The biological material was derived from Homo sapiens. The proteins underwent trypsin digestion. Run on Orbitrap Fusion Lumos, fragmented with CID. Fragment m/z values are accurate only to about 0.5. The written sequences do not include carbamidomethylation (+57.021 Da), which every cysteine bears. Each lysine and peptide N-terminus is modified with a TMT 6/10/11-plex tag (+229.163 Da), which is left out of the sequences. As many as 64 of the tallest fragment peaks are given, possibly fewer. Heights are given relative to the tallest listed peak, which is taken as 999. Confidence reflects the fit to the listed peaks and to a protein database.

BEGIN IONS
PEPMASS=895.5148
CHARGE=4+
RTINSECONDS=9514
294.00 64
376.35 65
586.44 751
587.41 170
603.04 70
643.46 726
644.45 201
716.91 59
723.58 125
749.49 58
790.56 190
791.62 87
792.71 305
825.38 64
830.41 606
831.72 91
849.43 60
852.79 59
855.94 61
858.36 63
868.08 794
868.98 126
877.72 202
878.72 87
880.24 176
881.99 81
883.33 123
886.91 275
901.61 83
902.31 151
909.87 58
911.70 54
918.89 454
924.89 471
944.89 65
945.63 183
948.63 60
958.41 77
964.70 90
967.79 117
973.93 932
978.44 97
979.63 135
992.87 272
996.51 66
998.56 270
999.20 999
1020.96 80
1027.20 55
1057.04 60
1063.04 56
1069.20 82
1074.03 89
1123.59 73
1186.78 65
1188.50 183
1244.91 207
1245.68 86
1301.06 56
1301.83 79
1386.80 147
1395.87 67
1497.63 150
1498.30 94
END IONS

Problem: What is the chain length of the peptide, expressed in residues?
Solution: Its length is 26 residues.

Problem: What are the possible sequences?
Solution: LFIGGLPNYLNDDQVKELLTSFGPLK
Probability correct: 0.99

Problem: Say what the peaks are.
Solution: y3++ = 294.00; y1 = 376.35; y3 = 586.44; y3 M+1 = 587.41; y4 = 643.46; y4 M+1 = 644.45; y5 = 790.56; y5 M+1 = 791.62; y17+++ = 792.71; b6 or b18+++ = 830.41; b13++ = 831.72; y6 = 877.72; y6 M+1 = 878.72; b15++ = 944.89; y22+++ = 973.93; y23+++ = 992.87; b16++ = 1123.59; y17++ or b17++ = 1188.50; b18++ = 1244.91; b23++ = 1497.63

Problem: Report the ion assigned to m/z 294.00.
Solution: It is y3++ at m/z 294.00: the last 3 residues (PLK), charge 2+.

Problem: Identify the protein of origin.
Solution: Splicing factor U2AF 65 kDa subunit (U2AF2, P26368), residues 261 to 286.